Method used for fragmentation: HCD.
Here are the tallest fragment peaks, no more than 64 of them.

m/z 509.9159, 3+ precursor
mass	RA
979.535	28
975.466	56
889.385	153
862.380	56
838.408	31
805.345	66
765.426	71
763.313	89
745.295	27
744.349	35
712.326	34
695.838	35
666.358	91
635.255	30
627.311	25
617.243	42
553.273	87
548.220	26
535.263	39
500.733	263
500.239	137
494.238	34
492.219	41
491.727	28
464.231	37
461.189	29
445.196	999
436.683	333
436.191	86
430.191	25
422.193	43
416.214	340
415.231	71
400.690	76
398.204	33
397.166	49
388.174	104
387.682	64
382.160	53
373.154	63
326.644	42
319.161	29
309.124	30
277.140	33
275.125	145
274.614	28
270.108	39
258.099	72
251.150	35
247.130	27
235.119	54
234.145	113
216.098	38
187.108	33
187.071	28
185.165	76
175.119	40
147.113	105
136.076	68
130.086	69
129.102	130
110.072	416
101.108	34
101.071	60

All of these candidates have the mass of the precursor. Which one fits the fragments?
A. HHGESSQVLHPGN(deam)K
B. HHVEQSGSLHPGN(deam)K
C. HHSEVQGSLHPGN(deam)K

A.

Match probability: 99%
Peak labels: 101.071: Q immonium; 101.108: K immonium; 110.072: H immonium; 129.102: y1-H2O; 130.086: y1-NH3; 147.113: y1; 247.130: a2; 270.108: internal PGN(deam); 274.614: b5²⁺; 275.125: b2; 277.140: y5²⁺; 309.124: b6-H2O²⁺; 319.161: y3; 373.154: b7-H2O²⁺; 382.160: b7²⁺; 398.204: y4-H2O; 416.214: y4; 461.189: b4; 464.231: y13³⁺; 548.220: b5; 553.273: y5; 617.243: b6-H2O; 627.311: y12²⁺; 635.255: b6; 666.358: y6; 695.838: y13²⁺; 745.295: b7-H2O; 763.313: b7; 765.426: y7; 862.380: b8; 975.466: b9